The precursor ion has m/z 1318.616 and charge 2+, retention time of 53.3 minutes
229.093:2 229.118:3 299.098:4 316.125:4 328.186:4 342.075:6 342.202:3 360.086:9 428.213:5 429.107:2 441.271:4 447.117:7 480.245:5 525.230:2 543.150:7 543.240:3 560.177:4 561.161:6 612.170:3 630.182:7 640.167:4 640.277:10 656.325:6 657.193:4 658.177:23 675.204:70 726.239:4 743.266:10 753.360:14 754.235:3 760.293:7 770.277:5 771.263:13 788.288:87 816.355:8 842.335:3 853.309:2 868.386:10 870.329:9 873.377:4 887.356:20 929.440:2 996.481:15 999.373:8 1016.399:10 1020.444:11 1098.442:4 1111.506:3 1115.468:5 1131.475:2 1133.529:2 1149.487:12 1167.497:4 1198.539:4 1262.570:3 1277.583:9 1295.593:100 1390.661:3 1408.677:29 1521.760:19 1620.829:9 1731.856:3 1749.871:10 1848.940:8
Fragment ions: y4 at 480.245, y5 at 640.277, y6 at 753.360, y7 at 868.386, y8 at 996.481, y9 at 1111.506, y10 at 1198.539, y11 at 1295.593, y12 at 1408.677, y13 at 1521.760, y14 at 1620.829, y15 at 1749.871, y16 at 1848.940, b3 at 360.086, b4 at 447.117, b5 at 561.161, b6 at 675.204, b7 at 788.288, b8 at 887.356, b9 at 1016.399, b10 at 1115.468, y11-H2O at 1277.583, y12-H2O at 1390.661, y15-H2O at 1731.856, b3-H2O at 342.075, b4-H2O at 429.107, b5-H2O at 543.150, b6-H2O at 657.193, b6-NH3 at 658.177, b7-H2O at 770.277, b7-NH3 at 771.263, b8-NH3 at 870.329, b9-NH3 at 999.373, b10-NH3 at 1098.442, a7 at 760.293, internal-NN at 229.093, internal-VE at 229.118, internal-SNN at 316.125, internal-VEV at 328.186, internal-IVE at 342.202, internal-PSDK at 428.213, internal-IVEV at 441.271, internal-PSDKD at 543.240, internal-PSDKDL at 656.325
Plausible peptides: {"C[Pyro-carbamidomethyl]SESNNIVEVIIPSDKDLC[Carbamidomethyl]GFEK": 0.70}
Measured neutral mass: 2635.217 Da

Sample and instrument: Species: Prevotella intermedia ATCC 25611 = DSM 20706. Sample conditions: strain: ATCC 25611. The digesting enzyme was trypsin. Analysis was carried out on Orbitrap Fusion Lumos.